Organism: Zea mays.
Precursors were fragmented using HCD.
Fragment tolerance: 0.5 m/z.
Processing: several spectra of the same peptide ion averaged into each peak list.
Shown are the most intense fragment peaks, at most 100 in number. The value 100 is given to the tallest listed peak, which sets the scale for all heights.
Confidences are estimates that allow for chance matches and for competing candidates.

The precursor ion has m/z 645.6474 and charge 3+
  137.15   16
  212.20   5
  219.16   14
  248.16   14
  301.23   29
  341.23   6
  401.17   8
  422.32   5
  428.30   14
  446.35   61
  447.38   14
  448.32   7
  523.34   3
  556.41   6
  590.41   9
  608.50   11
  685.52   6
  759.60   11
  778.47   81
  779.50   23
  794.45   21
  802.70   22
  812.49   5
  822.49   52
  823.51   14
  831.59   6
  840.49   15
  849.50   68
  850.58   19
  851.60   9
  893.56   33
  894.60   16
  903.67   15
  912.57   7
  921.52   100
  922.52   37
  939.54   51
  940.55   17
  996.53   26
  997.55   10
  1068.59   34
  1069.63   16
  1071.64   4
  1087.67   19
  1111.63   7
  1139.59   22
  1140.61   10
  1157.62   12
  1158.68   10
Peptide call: ESDSPRPAVFAMSNPTTK (confident, 99%)
Elemental formula: C82H131N23O29S
Monoisotopic mass: 1933.9204 Da
Intensity explained: 76%
Residues the ladder does not order: S2-D3, S4-A8, M12-N14, P15-T16, T17-K18
Annotated peaks: 248.16 -> y2, 401.17 -> b4-18, 428.30 -> y4-18, 446.35 -> y4, 447.38 -> y4 M+1, 778.47 -> y7, 779.50 -> y7 M+1, 802.70 -> y15^2+, 812.49 -> a8, 822.49 -> b8-18, 823.51 -> b8-18 M+1, 831.59 -> y8-18, 840.49 -> b8, 849.50 -> y8, 850.58 -> y8 M+1, 903.67 -> y17^2+, 921.52 -> b9-18, 922.52 -> b9-18 M+1, 939.54 -> b9, 940.55 -> b9 M+1, 996.53 -> y9, 997.55 -> y9 M+1, 1068.59 -> b10-18, 1069.63 -> b10-18 M+1, 1139.59 -> b11-18, 1140.61 -> b11-18 M+1, 1157.62 -> b11, 1158.68 -> b11 M+1